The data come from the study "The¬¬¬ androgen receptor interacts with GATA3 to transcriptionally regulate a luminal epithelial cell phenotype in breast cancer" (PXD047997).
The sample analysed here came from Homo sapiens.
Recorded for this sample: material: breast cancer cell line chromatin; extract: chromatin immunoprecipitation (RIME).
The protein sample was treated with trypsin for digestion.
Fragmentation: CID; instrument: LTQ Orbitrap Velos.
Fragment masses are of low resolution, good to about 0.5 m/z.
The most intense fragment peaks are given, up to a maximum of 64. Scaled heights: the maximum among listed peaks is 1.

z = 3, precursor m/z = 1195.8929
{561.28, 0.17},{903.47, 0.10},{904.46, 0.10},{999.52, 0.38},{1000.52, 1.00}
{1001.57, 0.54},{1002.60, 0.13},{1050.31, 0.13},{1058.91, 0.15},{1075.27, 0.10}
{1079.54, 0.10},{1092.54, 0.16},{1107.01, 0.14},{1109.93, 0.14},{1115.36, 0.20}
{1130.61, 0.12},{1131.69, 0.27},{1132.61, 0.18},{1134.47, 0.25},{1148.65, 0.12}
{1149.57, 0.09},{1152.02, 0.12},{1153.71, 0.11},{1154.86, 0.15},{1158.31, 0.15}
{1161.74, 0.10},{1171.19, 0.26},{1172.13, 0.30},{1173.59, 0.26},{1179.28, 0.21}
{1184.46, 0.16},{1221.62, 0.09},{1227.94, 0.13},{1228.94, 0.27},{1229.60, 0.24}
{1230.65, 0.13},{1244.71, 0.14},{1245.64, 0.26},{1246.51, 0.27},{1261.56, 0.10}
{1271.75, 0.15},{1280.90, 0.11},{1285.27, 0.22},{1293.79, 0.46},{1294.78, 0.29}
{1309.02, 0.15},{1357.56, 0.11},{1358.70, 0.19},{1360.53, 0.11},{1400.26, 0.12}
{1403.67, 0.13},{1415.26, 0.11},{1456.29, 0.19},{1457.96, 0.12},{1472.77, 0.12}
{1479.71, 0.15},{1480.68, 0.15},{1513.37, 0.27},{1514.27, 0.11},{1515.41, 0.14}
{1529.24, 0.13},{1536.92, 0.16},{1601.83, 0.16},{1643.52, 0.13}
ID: ADAQQN(deam)KFNKDQQSAFYEILNMPNLN(deam)EEQR 25%; alternatively ADAQQN(deam)KFNKDQQSAFYEILNMPN(deam)LNEEQR 10%; alternatively ADAQQNKFN(deam)KDQQSAFYEILNMPNLN(deam)EEQR 5%; alternatively ADAQ(deam)QNKFNKDQQSAFYEILNMPNLN(deam)EEQR 5%
Observed mass: 3584.657 Da
Annotated peaks for the leading candidate: 561.28 y4, 903.47 y7, 1000.52 y8, 1001.57 y8+i, 1131.69 y9, 1132.61 y9+i, 1171.19 b20²⁺, 1245.64 y10, 1261.56 b11, 1293.79 b22²⁺, 1358.70 y11, 1415.26 y23²⁺, 1513.37 b26²⁺, 1536.92 y25²⁺